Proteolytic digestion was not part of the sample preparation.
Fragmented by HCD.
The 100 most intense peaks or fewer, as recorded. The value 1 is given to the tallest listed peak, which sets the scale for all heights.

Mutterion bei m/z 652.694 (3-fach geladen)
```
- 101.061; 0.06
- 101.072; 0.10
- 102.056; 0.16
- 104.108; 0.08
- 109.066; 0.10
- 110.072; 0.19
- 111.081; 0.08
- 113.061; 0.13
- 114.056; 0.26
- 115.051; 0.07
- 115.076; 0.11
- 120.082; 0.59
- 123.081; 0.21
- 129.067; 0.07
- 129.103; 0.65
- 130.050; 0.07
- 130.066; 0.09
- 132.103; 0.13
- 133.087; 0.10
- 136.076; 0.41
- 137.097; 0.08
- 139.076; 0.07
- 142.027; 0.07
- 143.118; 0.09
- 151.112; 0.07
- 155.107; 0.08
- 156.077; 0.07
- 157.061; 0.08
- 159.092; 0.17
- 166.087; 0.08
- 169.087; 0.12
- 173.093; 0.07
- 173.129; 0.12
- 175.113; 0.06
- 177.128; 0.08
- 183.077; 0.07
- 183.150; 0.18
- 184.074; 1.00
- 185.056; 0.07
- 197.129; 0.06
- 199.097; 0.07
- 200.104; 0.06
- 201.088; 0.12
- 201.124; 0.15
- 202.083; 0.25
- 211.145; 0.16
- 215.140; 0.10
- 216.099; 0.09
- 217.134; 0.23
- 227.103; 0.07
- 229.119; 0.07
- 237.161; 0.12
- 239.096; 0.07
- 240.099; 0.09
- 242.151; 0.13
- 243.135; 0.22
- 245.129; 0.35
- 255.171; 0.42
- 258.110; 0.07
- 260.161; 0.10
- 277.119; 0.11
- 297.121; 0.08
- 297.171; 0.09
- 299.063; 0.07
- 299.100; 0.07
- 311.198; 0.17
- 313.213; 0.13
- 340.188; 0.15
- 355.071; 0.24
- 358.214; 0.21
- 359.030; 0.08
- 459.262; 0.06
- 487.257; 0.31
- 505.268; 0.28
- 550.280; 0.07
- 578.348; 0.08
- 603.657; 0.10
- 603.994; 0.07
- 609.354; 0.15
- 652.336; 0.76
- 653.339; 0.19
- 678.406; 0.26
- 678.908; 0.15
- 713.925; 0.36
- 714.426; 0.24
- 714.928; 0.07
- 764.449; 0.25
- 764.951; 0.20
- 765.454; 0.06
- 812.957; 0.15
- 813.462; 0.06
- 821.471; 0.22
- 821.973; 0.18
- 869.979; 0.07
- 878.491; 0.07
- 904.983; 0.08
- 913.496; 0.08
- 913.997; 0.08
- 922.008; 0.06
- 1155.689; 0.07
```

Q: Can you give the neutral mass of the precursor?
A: 1955.060 Da [(m/z − 1.00728) × 3].

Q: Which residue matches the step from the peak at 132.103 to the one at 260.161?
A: Gap: 128.058 | Match: glutamine (Q) | Residue mass: 128.059

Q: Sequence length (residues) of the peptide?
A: 18 residues long.

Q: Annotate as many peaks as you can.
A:
m/z 713.925: y13^2
m/z 114.056: b1
m/z 678.406: y12^2
m/z 764.449: y14^2
m/z 714.426: y13^2 iso1
m/z 821.471: y15^2
m/z 243.135: y2-NH3
m/z 764.951: y14^2 iso1
m/z 821.973: y15^2 iso1
m/z 102.056: imm. E
m/z 678.908: y12^2 iso1
m/z 812.957: y15-NH3^2
m/z 242.151: y2-H2O
m/z 132.103: y1
m/z 201.088: b2
m/z 101.072: imm. Q
m/z 260.161: y2
m/z 913.997: y17-NH3^2 iso1
m/z 578.348: y10^2
m/z 297.121: b3-H2O
m/z 913.496: y17-NH3^2
m/z 878.491: y16^2
m/z 173.093: a2
m/z 714.928: y13^2 iso2
m/z 869.979: y16-NH3^2
m/z 1155.689: y10
m/z 183.077: b2-H2O
m/z 922.008: y17^2
m/z 765.454: y14^2 iso2
m/z 813.462: y15-NH3^2 iso1

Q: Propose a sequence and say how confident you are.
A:
1) [Acetyl]-ASNNTASIAQARKLVEQL (confidence 99%)

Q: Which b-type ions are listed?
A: b1 and b2.

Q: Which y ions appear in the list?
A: y1, y2, y10, y12, y13, y14, y15, y16 and y17.

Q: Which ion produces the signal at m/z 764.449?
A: Peak at m/z 764.449, assigned y14^2: the last 14 residues (TASIAQARKLVEQL), charge 2+.

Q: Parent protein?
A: Guanine nucleotide-binding protein G(I)/G(S)/G(O) subunit gamma-2 (Gng2, P63213), residues 2 to 19.